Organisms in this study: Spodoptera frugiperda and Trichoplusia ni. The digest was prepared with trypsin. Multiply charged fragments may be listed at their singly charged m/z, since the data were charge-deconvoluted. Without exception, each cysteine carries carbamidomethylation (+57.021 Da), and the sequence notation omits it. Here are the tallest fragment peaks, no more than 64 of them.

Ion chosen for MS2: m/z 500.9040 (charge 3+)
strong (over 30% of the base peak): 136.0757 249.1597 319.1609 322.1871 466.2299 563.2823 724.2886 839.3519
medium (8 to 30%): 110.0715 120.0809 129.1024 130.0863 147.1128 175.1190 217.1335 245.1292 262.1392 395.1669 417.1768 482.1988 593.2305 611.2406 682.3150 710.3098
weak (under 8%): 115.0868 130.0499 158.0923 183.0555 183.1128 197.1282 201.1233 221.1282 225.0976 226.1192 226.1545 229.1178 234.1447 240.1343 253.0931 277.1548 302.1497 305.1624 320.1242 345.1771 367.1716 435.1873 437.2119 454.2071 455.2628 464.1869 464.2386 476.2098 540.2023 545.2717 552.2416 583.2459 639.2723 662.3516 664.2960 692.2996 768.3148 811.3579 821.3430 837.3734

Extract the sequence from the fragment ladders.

Since the precursor at m/z 500.9040 has charge 3+, its neutral mass is 1499.690 Da.

y series, read from the C-terminus, starting from water plus a proton (19.018):
y1 147.1128: +128.0950 = K
y2 262.1392: +115.0264 = D
y3 319.1609: +57.0217 = G
y4 466.2299: +147.0690 = F
y5 563.2823: +97.0524 = P
y6 662.3516: +99.0693 = V
From the last y ion to the whole peptide (MH+): 838.35 = a stretch of undetermined residues

Reading the b ions from the N-terminus, with a proton (1.007) as the start:
b? 395.1669: +394.1596 = a stretch of undetermined residues
b? 482.1988: +87.0319 = S
b? 611.2406: +129.0418 = E
b? 710.3098: +99.0692 = V
b? 839.3519: +129.0421 = E

Result: [394.1596]SEVEVPFGDK, incomplete where a mass is shown.

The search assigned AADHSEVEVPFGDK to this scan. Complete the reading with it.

- AADH: calculated 394.160, observed 394.1596
Whole peptide: calculated 1499.689 Da, measured 1499.690.

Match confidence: very high, 99%
Labelled peaks: imm. H 110.0715 | a2+ 115.0868 | imm. F 120.0809 | y1-H2O+ 129.1024 | y1-NH3+ 130.0863 | y1+ 147.1128 | internal VP 197.1282 | internal EV-CO 201.1233 | internal PF-CO 217.1335 | internal HS 225.0976 | internal EV 229.1178 | internal PF 245.1292 | internal DH 253.0931 | y2+ 262.1392 | internal PFG 302.1497 | y3+ 319.1609 | internal FGD 320.1242 | a4+ 367.1716 | b4+ 395.1669 | internal PFGD 417.1768 | a5+ 454.2071 | b5-H2O+ 464.1869 | y4+ 466.2299 | b5+ 482.1988 | y5-H2O+ 545.2717 | y5+ 563.2823 | a6+ 583.2459 | b6-H2O+ 593.2305 | b6+ 611.2406 | y6+ 662.3516 | a7+ 682.3150 | b7-H2O+ 692.2996 | b7+ 710.3098 | a8+ 811.3579 | b8-H2O+ 821.3430 | b8+ 839.3519